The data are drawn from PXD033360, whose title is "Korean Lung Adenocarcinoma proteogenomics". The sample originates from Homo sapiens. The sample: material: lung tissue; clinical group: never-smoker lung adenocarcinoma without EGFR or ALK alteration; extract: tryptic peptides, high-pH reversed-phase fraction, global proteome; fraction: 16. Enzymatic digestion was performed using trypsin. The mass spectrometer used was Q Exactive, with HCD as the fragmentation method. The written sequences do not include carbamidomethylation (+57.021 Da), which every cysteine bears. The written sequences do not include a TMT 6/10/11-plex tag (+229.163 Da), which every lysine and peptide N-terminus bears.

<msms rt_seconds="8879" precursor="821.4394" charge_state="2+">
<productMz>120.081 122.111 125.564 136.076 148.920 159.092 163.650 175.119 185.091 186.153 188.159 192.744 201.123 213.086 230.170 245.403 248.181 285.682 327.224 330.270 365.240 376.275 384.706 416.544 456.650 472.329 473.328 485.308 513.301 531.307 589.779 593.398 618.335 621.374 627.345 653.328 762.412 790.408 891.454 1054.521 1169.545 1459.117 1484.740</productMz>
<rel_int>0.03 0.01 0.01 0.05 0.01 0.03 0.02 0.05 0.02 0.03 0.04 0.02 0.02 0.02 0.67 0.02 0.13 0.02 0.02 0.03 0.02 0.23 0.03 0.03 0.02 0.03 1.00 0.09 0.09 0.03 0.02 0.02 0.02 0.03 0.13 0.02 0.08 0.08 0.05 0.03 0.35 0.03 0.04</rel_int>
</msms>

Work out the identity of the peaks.
y1 +K (376.275) | y2 +P (473.328) | b1 +P (327.224) | b2 +W (513.301) | b3 +N (627.345) | b4 +Y (790.408) | b5 +T (891.454) | b6 +Y (1054.521) | b7 +D (1169.545) | a2 (485.308) | a4 (762.412) | int(DP-CO) (185.091) | int(DP) (213.086) | Y immonium (136.076) | W immonium (159.092) | intact tag (230.170)

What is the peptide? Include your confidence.
PWNYTYDPK, 99%

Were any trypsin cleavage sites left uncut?
None.

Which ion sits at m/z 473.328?
m/z 473.328 = y2; the last 2 residues (PK), charge 1+.